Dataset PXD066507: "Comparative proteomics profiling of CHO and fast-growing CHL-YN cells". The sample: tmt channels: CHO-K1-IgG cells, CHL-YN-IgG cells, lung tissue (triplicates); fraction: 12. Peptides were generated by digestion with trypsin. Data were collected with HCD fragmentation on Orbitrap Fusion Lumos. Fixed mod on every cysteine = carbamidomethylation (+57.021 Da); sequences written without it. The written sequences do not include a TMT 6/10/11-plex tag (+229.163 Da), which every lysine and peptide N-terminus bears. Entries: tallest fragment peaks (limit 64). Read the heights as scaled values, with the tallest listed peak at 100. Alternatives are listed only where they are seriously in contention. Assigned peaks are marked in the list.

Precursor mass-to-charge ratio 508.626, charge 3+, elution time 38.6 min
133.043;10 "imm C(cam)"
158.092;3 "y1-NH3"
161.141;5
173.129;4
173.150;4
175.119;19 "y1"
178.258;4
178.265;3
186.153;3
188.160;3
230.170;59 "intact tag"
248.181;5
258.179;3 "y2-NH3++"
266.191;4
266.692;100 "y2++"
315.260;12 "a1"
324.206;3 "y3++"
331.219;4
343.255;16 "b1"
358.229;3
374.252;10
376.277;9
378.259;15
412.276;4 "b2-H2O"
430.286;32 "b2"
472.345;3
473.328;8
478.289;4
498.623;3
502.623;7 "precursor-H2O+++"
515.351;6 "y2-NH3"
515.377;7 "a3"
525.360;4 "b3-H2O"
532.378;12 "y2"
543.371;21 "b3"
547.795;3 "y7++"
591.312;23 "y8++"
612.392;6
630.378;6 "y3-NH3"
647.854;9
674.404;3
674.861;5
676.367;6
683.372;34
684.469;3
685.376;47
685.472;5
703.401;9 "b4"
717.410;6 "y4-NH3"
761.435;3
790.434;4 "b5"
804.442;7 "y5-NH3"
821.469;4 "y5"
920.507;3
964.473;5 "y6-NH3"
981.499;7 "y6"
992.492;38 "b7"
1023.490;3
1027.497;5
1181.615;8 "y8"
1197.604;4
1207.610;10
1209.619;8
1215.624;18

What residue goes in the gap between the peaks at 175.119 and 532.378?
The step is 357.259; lysine (K) with a TMT 6/10/11-plex tag has residue mass 357.258 and matches it.

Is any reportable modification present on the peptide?
Nope.

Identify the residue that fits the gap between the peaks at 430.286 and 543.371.
Gap of 113.085 observed, consistent with residue mass 113.084 for leucine or isoleucine (L/I).

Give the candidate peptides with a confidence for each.
ISICSSDKR (99%)

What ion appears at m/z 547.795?
Peak at m/z 547.795, assigned y7++: the last 7 residues (ICSSDKR), charge 2+.

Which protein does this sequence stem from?
Histone deacetylase (H671_3g11260, A0A061I5X4), residues 405 to 413 (shared; other genes: 4).